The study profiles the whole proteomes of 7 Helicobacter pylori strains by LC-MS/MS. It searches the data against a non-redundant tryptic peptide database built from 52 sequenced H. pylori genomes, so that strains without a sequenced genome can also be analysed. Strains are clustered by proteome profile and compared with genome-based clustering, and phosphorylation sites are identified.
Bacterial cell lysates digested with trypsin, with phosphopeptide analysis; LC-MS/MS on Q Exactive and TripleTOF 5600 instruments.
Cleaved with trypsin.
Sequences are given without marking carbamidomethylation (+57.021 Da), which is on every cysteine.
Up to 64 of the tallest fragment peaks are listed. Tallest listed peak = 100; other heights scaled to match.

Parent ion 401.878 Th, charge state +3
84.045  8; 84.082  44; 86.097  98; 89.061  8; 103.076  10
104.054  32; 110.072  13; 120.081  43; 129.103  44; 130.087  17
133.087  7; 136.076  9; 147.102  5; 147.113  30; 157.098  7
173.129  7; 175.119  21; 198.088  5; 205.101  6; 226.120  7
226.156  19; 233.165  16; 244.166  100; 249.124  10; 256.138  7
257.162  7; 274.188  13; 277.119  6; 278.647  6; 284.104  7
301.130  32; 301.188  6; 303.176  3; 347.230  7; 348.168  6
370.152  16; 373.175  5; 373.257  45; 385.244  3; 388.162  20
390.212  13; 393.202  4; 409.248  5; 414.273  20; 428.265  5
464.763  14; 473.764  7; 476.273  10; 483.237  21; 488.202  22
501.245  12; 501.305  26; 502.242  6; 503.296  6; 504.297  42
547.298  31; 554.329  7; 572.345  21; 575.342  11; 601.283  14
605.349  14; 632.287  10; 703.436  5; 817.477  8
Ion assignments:
- y1+, 147.113
- y2+, 244.166
- y4+, 414.273
- y5+, 501.305
- y6+, 572.345
- b2+, 301.130
- b3+, 388.162
- b4+, 501.245
- b5+, 632.287
- y1-H2O+, 129.103
- y1-NH3+, 130.087
- y2-H2O+, 226.156
- y6-H2O+, 554.329
- b3-H2O+, 370.152
- b4-H2O+, 483.237
- Imm-K-NH3, 84.082
- Imm-L/I, 86.097
- Imm-M, 104.054
- Imm-H, 110.072
- Imm-Y, 136.076
ID: YHSLMASGLPK (0.99)
Elemental formula: C54H86N14O15S
Monoisotopic mass: 1202.6118 Da
Matched intensity: 54%
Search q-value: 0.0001
Source protein: Anthranilate synthase component 2 (trpG, O25868)
Protein positions: 132-142
Taxon: Helicobacter pylori
Measured neutral mass: 1202.612 Da
Another precursor seems to contribute: DKEDITMVVR [z=3] - y1+ 175.119, y2+ 274.188, b3+ 373.175, y3+ 373.257, b4+ 488.202, y4+ 504.297, b5+ 601.283, y5+ 605.349